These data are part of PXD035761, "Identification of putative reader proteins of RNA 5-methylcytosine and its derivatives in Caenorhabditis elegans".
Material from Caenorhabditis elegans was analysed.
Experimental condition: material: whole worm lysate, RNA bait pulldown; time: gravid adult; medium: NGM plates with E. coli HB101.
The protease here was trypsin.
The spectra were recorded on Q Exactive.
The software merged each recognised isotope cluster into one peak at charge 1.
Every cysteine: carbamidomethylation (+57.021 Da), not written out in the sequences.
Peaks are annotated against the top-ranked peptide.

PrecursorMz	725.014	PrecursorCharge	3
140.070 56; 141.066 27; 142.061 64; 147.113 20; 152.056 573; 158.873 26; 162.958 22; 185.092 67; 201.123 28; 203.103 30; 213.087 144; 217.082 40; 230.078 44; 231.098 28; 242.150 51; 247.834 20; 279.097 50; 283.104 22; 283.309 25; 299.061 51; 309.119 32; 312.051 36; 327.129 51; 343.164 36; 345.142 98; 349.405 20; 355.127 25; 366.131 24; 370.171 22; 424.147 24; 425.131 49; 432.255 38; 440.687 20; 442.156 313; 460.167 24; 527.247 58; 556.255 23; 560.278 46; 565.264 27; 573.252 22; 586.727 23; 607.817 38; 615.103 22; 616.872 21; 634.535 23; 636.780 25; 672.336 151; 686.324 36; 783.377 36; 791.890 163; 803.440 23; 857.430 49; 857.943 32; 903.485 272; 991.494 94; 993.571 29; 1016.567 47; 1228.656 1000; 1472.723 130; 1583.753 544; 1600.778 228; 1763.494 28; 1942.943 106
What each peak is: 147.113 = y1; 432.255 = y3; 903.485 = y7; 1016.567 = y8; 1228.656 = y10; 672.336 = y11²⁺; 1472.723 = y12; 1600.778 = y13; 857.430 = y14²⁺; 1942.943 = y16; 231.098 = b2; 345.142 = b3; 460.167 = b4; 573.252 = b5; 1583.753 = y13-NH3; 791.890 = y13-H2O²⁺; 213.087 = b2-H2O; 327.129 = b3-H2O; 442.156 = b4-H2O; 203.103 = a2; 230.078 = int ND; 242.150 = int IQ
Call: ETNDIQEDPDITEQLREK (confident)
PTMs: none
Calculated mass: 2172.0182 Da
Explained intensity: 65%
Bonds covered: 11 of 17
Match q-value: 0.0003
Order not fixed by the main ion series: E1-T2, P9-D10, T12-L15, R16-E17